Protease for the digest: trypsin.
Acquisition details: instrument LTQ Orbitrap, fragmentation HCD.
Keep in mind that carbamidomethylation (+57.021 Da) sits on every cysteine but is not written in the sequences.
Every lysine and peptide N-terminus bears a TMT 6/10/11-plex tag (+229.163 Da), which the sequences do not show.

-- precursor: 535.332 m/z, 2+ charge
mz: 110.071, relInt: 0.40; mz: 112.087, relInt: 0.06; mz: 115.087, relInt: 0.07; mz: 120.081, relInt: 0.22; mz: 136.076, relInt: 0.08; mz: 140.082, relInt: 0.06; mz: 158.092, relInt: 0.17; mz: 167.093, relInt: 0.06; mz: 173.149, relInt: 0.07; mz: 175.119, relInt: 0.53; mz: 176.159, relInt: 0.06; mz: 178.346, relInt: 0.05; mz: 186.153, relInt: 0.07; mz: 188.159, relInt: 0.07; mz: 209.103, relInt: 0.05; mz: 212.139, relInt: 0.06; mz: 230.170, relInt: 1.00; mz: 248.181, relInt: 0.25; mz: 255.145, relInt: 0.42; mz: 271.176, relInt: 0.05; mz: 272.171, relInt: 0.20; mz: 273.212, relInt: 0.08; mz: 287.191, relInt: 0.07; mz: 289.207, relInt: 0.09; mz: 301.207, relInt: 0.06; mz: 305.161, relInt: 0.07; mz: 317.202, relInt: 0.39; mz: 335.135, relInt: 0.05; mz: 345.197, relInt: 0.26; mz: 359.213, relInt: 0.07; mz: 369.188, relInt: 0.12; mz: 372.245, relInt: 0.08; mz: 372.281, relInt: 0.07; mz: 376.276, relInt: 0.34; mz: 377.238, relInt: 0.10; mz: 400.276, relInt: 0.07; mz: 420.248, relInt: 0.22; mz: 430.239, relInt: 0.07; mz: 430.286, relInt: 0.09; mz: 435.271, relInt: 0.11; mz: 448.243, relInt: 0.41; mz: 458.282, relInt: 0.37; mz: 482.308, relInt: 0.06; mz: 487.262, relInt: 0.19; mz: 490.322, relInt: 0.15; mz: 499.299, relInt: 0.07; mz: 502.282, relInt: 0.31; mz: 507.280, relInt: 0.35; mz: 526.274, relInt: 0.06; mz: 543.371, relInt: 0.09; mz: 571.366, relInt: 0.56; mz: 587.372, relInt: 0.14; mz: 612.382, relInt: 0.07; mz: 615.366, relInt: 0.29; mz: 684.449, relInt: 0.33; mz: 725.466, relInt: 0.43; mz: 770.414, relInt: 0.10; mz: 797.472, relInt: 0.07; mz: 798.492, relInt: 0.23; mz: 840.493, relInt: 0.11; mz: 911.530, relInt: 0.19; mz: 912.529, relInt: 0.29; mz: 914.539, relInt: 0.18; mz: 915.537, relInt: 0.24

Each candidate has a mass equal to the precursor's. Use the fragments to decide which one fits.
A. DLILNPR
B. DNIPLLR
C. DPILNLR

A, peptide DLILNPR. How many b and y ions match? 10 for A, 3 for B and 3 for C.

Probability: 99%
Fragment matches: {"y_1": 175.12, "y_2": 272.17, "y_4": 499.30, "y_5": 612.38, "y_6": 725.47, "b_1": 345.20, "b_2": 458.28, "b_3": 571.37, "b_4": 684.45, "b_5": 798.49, "y_1-NH3": 158.09, "y_2-NH3": 255.15, "y_3-NH3": 369.19, "a_1": 317.20, "a_2": 430.29, "a_3": 543.37, "imm(R-NH3)": 112.09, "cleaved tag": 230.17}